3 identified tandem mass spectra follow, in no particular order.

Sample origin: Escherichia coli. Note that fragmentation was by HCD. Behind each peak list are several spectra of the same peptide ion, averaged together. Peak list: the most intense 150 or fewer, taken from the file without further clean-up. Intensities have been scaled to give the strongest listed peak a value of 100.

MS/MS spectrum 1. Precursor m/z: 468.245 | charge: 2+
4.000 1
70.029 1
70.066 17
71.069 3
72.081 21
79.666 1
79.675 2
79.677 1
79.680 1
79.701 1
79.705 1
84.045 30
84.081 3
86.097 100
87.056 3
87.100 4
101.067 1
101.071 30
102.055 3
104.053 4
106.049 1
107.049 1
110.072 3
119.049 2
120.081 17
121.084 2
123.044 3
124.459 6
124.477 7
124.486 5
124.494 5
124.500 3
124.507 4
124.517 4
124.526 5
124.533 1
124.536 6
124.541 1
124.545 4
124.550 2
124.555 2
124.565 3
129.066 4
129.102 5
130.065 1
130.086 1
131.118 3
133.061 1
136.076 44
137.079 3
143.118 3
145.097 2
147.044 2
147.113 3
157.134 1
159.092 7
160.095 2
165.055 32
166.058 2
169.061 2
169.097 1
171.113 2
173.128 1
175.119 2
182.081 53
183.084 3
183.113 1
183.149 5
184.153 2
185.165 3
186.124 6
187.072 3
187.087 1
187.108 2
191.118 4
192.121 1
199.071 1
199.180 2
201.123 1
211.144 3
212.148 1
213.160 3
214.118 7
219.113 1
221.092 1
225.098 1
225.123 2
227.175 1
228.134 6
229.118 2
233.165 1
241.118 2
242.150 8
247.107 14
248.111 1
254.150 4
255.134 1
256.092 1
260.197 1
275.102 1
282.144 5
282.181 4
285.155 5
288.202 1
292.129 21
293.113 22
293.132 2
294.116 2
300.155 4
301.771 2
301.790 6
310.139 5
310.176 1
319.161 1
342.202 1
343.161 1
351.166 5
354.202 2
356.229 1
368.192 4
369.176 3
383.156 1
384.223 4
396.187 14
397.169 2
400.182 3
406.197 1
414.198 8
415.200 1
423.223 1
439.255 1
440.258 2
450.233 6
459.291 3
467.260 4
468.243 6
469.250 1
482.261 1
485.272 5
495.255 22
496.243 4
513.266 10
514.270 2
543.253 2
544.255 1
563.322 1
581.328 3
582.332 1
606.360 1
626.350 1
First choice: EGLNVLQY (almost certain, 99%)
Formula: C42H66N10O14 | From protein: DNA-directed RNA polymerase subunit beta' (rpoC, P0A8T7)
Fragment annotation: 86.097 -> L/I immonium, 182.081 -> y1, 136.076 -> Y immonium, 101.071 -> Q immonium, 84.045 -> E-H2O immonium, 293.113 -> y2-NH3, 495.255 -> b5-H2O, 72.081 -> V immonium, 292.129 -> y2-H2O, 396.187 -> b4-H2O, 513.266 -> b5, 242.150 -> internal-LQ, 414.198 -> b4, 214.118 -> internal-NV, 228.134 -> internal-LN, 468.243 -> precursor++, 186.124 -> internal-NV-CO, 285.155 -> internal-GLN, 310.139 -> y2, 282.144 -> b3-H2O, 485.272 -> a5, 300.155 -> b3, 87.100 -> L/I immonium iso1, 496.243 -> b5-NH3, 384.223 -> internal-GLNV, 143.118 -> internal-GL-CO, 185.165 -> internal-VL-CO, 183.084 -> y1 iso1, 87.056 -> N immonium, 213.160 -> internal-VL, 102.055 -> a1, 137.079 -> Y immonium iso1, 187.072 -> b2, 397.169 -> b4-NH3, 169.061 -> b2-H2O, 293.132 -> y2-H2O iso1, 294.116 -> y2-NH3 iso1, 171.113 -> internal-GL, 514.270 -> b5 iso1, 406.197 -> y3-NH3, 626.350 -> b6, 423.223 -> y3, 415.200 -> b4 iso1

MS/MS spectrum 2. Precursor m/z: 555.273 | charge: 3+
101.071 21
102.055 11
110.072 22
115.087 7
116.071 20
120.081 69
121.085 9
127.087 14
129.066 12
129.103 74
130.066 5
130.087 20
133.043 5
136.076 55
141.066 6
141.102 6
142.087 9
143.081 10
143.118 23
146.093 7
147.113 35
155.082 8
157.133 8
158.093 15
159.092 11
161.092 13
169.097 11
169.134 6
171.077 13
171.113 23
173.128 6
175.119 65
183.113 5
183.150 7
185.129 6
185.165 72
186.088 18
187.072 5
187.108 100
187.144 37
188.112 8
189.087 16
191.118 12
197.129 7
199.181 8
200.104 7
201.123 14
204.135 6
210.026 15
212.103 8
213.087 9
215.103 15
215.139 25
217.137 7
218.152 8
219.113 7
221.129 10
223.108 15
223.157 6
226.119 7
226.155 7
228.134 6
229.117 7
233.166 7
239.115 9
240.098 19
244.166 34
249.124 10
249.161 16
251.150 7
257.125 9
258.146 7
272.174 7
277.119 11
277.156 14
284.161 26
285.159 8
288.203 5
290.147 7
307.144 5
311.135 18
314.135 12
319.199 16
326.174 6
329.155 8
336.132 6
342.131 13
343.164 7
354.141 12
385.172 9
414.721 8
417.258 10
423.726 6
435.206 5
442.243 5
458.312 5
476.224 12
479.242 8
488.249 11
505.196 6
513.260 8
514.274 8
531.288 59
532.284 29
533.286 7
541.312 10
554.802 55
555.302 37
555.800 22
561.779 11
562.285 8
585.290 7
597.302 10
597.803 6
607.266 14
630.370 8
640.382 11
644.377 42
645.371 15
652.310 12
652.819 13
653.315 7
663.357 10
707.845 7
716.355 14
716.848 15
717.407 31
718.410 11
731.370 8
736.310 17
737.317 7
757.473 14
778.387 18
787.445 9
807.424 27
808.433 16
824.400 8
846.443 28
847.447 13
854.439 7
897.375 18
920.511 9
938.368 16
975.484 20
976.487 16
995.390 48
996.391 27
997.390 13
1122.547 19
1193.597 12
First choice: DVQQAFEESVNNKR (almost certain, 99%)
Formula: C69H110N22O26 | From protein: Uncharacterized zinc-type alcohol dehydrogenase-like protein YdjJ (ydjJ, P77280)
Fragment annotation: 187.108 -> a2, 120.081 -> F immonium, 175.119 -> y1, 717.407 -> y6, 846.443 -> y7, 101.071 -> Q immonium, 975.484 -> y8, 1122.547 -> y9, 976.487 -> y8 iso1, 215.103 -> b2, 158.093 -> y1-NH3, 716.848 -> y12-NH3++, 716.355 -> y12-H2O++, 847.447 -> y7 iso1, 652.819 -> y11-NH3++, 1193.597 -> y10, 718.410 -> y6 iso1, 488.249 -> y8++, 561.779 -> y9++, 102.055 -> E immonium, 597.302 -> y10++, 417.258 -> y3, 121.085 -> F immonium iso1, 414.721 -> y7-H2O++, 514.274 -> y4-NH3, 479.242 -> y8-H2O++, 562.285 -> y9++ iso1, 630.370 -> y5, 188.112 -> a2 iso1, 653.315 -> y11-NH3++ iso1, 343.164 -> b3, 597.803 -> y10++ iso1, 423.726 -> y7++

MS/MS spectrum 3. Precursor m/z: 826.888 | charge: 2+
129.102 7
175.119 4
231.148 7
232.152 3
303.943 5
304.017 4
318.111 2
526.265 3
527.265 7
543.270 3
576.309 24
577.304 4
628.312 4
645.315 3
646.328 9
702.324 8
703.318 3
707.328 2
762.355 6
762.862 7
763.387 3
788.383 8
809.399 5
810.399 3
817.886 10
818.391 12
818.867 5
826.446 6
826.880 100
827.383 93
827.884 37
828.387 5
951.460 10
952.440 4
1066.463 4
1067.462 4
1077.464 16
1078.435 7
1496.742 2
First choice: EGMLRDYPDTQATR (almost certain, 99%)
Formula: C68H109N21O25S | From protein: Outer membrane protein assembly factor BamD (bamD, P0AC02)
Fragment annotation: 826.880 -> precursor++, 827.383 -> precursor++ iso1, 827.884 -> precursor++ iso2, 576.309 -> y5, 1077.464 -> b9, 818.391 -> precursor-H2O++ iso1, 817.886 -> precursor-H2O++, 951.460 -> y8, 702.324 -> b6, 788.383 -> y7, 828.387 -> precursor++ iso3, 577.304 -> y5 iso1, 175.119 -> y1, 703.318 -> b6 iso1, 318.111 -> b3